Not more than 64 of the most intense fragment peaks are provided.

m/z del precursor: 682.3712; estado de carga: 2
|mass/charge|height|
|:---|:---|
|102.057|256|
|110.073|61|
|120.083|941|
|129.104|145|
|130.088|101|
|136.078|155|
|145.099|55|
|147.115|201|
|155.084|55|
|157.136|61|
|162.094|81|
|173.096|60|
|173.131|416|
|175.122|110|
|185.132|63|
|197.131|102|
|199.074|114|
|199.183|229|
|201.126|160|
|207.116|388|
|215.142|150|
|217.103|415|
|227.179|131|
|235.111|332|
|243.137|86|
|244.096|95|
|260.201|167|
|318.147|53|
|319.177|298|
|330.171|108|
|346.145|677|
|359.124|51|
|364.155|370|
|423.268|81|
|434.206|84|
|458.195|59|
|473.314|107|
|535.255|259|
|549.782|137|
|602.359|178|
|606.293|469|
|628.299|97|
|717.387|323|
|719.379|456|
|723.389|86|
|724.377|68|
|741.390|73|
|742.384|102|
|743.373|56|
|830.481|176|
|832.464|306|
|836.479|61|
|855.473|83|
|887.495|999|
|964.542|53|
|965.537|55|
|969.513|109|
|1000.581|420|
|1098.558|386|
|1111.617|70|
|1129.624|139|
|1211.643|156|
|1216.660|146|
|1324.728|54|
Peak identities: imm. E at 102.06, imm. F at 120.08, y1-H2O at 129.10, y1-NH3 at 130.09, y1 at 147.12, a2 at 207.12, int(EL-CO) at 215.14, b2-H2O at 217.10, b2 at 235.11, int(EL) at 243.14, int(EN) at 244.10, y2 at 260.20, int(SEL) at 330.17, b3-H2O at 346.15, int(DEN) at 359.12, b3 at 364.16, int(DENV) at 458.20, y4 at 473.31, y5 at 602.36, y6 at 717.39, y7 at 830.48, y8 at 887.50, y9 at 1000.58, y10-H2O at 1111.62, y10 at 1129.62, y11 at 1216.66
Proposed sequence: FSELGLDENVLK (99%)
PTMs: none | Elemental formula: C61H98N14O21 | Error: +18.1 ppm | Explained intensity: 57% | Backbone bonds with an ion: 10 of 11 | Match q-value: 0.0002 | From protein: DEAD-box ATP-dependent RNA helicase CshA (cshA, A0A2X0QDV6) | Residues: 4-15 | Neutral mass: 1362.728 Da | Order not shown by the fragments: N9-V10

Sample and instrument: Sample conditions: material: bacterial cells; medium: meat simulation medium; time: exponential growth phase. Cleaved with trypsin. Spectra from Q Exactive HF-X, fragmentation method HCD.